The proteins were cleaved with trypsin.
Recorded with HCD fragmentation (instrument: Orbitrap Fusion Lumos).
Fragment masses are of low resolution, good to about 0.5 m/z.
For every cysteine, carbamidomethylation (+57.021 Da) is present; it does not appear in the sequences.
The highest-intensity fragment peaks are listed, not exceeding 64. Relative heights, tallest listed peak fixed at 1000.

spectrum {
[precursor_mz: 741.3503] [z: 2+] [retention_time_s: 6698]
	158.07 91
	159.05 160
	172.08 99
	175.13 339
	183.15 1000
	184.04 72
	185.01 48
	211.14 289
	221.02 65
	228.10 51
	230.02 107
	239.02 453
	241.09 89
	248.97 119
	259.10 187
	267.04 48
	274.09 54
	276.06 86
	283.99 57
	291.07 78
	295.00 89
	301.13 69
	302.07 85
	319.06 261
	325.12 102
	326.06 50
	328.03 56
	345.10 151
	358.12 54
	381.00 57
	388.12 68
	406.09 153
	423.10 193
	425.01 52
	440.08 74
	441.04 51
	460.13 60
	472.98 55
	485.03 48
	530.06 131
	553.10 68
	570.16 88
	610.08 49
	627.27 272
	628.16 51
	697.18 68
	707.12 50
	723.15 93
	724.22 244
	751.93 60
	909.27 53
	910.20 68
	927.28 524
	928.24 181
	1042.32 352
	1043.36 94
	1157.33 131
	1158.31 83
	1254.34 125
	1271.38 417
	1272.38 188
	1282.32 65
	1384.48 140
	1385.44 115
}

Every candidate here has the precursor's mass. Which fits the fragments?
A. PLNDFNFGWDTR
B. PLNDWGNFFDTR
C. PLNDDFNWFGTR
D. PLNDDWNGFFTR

(D)
The matched b and y ions number 9 for A, 9 for B, 10 for C and 13 for D.

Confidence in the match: high
Labelled peaks: 159.05 (immonium W), 175.13 (y1), 183.15 (a2), 211.14 (b2), 259.10 (y2-NH3), 276.06 (y2), 325.12 (b3), 406.09 (y3-NH3), 423.10 (y3 or b4-NH3), 440.08 (b4), 553.10 (y4-NH3), 570.16 (y4), 610.08 (y5-NH3), 627.27 (y5), 628.16 (y5 M+1), 723.15 (b6-H2O), 724.22 (y6-NH3 or b6-NH3), 909.27 (y7-H2O), 910.20 (y7-NH3), 927.28 (y7), 928.24 (y7 M+1), 1042.32 (y8), 1043.36 (y8 M+1), 1157.33 (y9), 1158.31 (y9 M+1), 1254.34 (y10-NH3), 1271.38 (y10), 1272.38 (y10 M+1), 1384.48 (y11), 1385.44 (y11 M+1)